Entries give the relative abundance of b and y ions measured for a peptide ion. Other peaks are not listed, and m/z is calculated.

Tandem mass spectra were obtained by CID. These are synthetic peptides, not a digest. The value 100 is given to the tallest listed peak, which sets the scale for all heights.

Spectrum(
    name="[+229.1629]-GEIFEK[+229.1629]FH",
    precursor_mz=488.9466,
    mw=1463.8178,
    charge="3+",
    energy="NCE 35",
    mz_values=[156.077,303.145,330.705,395.226,416.234,468.761,525.303,529.318,581.847,655.381,660.403,676.387,805.429],
    intensity_values=[7,4,4,2,4,4,3,6,26,100,2,3,3],
    label=["y1+","y2+","y3++","y4++","b2+","y5++","y6++","b3+","b6++","b7++","y3+","b4+","b5+"]
)

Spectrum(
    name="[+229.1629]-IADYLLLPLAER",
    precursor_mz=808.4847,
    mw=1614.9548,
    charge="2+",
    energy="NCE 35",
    mz_values=[343.254,375.199,414.291,488.283,529.318,585.336,601.843,692.382,698.420,918.550,924.588,1031.634,1087.651,1128.687,1202.678,1241.771,1273.715,1312.808,1441.850],
    intensity_values=[23,3,8,2,82,35,1,26,20,46,15,53,100,2,17,6,47,2,10],
    label=["b1+","y3+","b2+","y4+","b3+","y5+","y10++","b4+","y6+","b6+","y8+","b7+","y9+","b8+","y10+","b9+","y11+","b10+","b11+"]
)

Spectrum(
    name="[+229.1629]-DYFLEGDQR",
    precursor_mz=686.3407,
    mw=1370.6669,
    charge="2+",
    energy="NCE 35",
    mz_values=[303.178,345.197,475.226,508.260,655.329,717.353,768.413,864.421,897.456,954.477,1027.484,1069.504,1197.562],
    intensity_values=[53,5,7,3,6,2,7,3,19,2,7,100,3],
    label=["y2+","b1+","y4+","b2+","b3+","y6+","b4+","y7+","b5+","b6+","y8+","b7+","b8+"]
)

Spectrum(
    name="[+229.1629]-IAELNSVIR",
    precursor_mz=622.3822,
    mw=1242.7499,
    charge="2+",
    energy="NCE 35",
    mz_values=[175.119,288.203,343.254,387.271,414.291,415.740,474.303,543.334,588.346,656.418,701.430,770.461,830.473,857.493,901.510,956.561,1069.646],
    intensity_values=[3,3,35,4,22,4,7,59,11,19,56,17,23,29,100,38,37],
    label=["y1+","y2+","b1+","y3+","b2+","y7++","y4+","b3+","y5+","b4+","y6+","b5+","y7+","b6+","y8+","b7+","b8+"]
)

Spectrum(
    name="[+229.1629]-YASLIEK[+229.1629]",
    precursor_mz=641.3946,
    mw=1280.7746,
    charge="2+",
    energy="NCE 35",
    mz_values=[366.247,376.276,393.234,464.271,505.318,551.303,618.402,664.387,731.486,777.471,818.518,889.556,906.513],
    intensity_values=[5,85,76,62,81,62,94,61,38,60,86,100,63],
    label=["y4++","y1+","b1+","b2+","y2+","b3+","y3+","b4+","y4+","b5+","y5+","y6+","b6+"]
)

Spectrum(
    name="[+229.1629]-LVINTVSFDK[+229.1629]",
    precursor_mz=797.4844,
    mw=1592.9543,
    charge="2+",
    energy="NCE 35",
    mz_values=[343.254,376.276,442.323,491.303,555.407,576.827,638.371,669.450,725.403,770.497,824.472,869.566,925.519,956.598,1039.562,1103.666,1152.646,1218.693,1251.715],
    intensity_values=[50,100,69,14,44,1,29,35,68,35,28,29,28,25,62,7,60,70,42],
    label=["b1+","y1+","b2+","y2+","b3+","y8++","y3+","b4+","y4+","b5+","y5+","b6+","y6+","b7+","y7+","b8+","y8+","b9+","y9+"]
)

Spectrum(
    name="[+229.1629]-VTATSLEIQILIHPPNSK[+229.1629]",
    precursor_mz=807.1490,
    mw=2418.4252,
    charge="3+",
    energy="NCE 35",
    mz_values=[329.239,337.705,376.276,386.232,454.761,463.308,501.323,511.303,567.845,577.351,602.371,624.387,674.403,689.403,744.959,771.456,824.995,866.022,873.522,908.515,909.538,931.530,960.062,995.580,1021.599,1022.586,1044.614,1046.104,1134.683,1172.672,1285.756,1398.841,1511.925,1648.984],
    intensity_values=[2,1,4,11,5,3,2,1,2,7,4,1,16,5,4,100,13,1,3,15,8,27,1,1,5,3,7,6,3,7,5,5,7,2],
    label=["b1+","y4++","y1+","y5++","y6++","y2+","b3+","y7++","y8++","y3+","b4+","y9++","y4+","b5+","y11++","y5+","b13++","y13++","b14++","y6+","y14++","b7+","y15++","y16++","y7+","b17++","b8+","y17++","y8+","b9+","b10+","b11+","b12+","b13+"]
)

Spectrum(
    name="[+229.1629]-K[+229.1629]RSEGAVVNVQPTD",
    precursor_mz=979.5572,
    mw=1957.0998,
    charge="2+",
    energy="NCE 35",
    mz_values=[332.145,460.204,587.428,593.869,643.403,686.347,700.425,743.529,749.959,813.988,830.561,862.515,913.038,942.489,959.604,1087.662,1186.731,1285.799,1371.686,1399.842,1498.911,1626.969],
    intensity_values=[2,1,2,4,6,2,32,2,27,100,2,3,18,1,6,3,4,6,2,3,5,7],
    label=["y3+","y4+","b1+","b7++","b8++","y13++","b9++","b2+","b10++","b11++","b3+","b12++","b13++","y9+","b4+","b6+","b7+","b8+","y13+","b9+","b10+","b11+"]
)

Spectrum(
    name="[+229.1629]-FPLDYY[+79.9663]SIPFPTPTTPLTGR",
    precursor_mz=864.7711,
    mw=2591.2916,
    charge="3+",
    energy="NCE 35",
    mz_values=[377.239,421.740,474.291,520.790,543.325,587.375,594.325,642.851,644.373,699.393,702.402,742.909,745.420,842.473,943.521,945.956,1003.469,1040.573,1060.011,1108.495,1187.642,1195.527,1284.695,1308.611,1552.733],
    intensity_values=[3,10,1,34,11,6,2,100,28,5,11,5,4,31,3,2,2,27,2,4,2,5,24,46,10],
    label=["b1+","y8++","b2+","y10++","y5+","b3+","y11++","y12++","y6+","y13++","b4+","y14++","y7+","y8+","y9+","y16++","y17++","y10+","y18++","b6+","y11+","b7+","y12+","b8+","b10+"]
)